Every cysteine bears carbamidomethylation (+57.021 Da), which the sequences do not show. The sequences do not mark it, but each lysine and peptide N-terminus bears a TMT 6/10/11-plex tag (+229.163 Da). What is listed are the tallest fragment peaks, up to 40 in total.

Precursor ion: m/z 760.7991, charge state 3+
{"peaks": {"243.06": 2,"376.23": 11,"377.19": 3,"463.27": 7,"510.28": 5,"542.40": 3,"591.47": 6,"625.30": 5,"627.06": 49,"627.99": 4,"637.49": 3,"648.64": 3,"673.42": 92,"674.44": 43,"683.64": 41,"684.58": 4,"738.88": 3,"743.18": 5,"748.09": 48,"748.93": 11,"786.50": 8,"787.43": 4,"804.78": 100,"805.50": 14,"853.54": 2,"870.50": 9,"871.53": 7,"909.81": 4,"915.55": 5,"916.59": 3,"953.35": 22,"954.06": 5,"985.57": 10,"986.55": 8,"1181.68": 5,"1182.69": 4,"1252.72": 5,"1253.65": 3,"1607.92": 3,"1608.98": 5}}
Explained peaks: 376.23 = y1 +K; 463.27 = y2 +S; 673.42 = y4 +PL; 786.50 = y5 +I; 915.55 = y6 +E; 648.64 = y10^2; 870.50 = b6; 985.57 = b7 +D; 1181.68 = b9 +PV; 1252.72 = b10 +A; 627.06 = b10^2; 683.64 = b11^2 +L; 748.09 = b12^2 +E; 1607.92 = b13 +I; 804.78 = b13^2; 909.81 = b15^2 +PL; 953.35 = b16^2 +S; 738.88 = b12-H2O^2; 377.19 = y1 M+1; 674.44 = y4 M+1; 787.43 = y5 M+1; 916.59 = y6 M+1; 1182.69 = b9 M+1; 1253.65 = b10 M+1
Best candidate: LVSDIIDPVALEIPLSK
Probability correct: 99%
Formula: C100[13C]8H184N20[15N]2O30 | Bond coverage: 9 of 16

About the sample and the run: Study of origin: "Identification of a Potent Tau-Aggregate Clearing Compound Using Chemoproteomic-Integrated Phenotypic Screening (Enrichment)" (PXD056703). This one is from Homo sapiens. Proteins were digested with trypsin. Setup: Orbitrap Fusion Lumos, CID. The fragment scans are low resolution (about ±0.5 m/z).